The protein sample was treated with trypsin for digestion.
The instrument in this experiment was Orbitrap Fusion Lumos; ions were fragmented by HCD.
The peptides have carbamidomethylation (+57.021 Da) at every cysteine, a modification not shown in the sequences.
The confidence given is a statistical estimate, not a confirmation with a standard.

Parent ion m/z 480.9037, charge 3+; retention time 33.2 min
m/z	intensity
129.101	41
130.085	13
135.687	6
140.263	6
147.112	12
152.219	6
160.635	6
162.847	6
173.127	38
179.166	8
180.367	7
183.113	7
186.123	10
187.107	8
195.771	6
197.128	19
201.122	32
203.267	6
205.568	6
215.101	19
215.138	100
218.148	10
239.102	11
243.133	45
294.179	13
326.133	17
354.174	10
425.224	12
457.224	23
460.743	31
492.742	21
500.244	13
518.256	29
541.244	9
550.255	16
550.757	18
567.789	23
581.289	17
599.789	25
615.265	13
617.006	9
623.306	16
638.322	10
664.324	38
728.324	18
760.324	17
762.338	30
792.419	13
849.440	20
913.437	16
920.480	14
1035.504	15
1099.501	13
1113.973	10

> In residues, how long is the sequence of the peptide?
Number of residues: 13.

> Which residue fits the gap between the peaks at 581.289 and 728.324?
Spacing 147.035 -> methionine (M) with oxidation, residue mass 147.035.

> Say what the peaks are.
y(1) at 147.112; y(2) at 294.179; y(5) at 581.289; y(6) at 728.324; y(8) at 913.437; y(9)(2+) at 492.742; y(10) at 1099.501; y(10)(2+) at 550.255; y(11)(2+) at 599.789; b(2) at 243.133; b(4) at 457.224; y(1)-H2O at 129.101; y(1)-NH3 at 130.085; y(6)-CH4SO at 664.324; y(7)-CH4SO at 792.419; y(8)-CH4SO at 849.440; y(9)-CH4SO at 920.480; y(9)-CH4SO(2+) at 460.743; y(10)-CH4SO at 1035.504; y(10)-CH4SO(2+) at 518.256; y(10)-H2O(2+) at 541.244; y(11)-CH4SO(2+) at 567.789; a(2) at 215.138; y(10)(2+) iso1 at 550.757

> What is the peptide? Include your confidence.
LEVDAGKM(ox)EGTFK, 99%

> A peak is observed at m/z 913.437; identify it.
m/z 913.437 = y(8); the last 8 residues (GKMEGTFK), charge 1+.

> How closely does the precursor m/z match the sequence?
By calculation the m/z is 480.9062, which means an error of -5.1 ppm.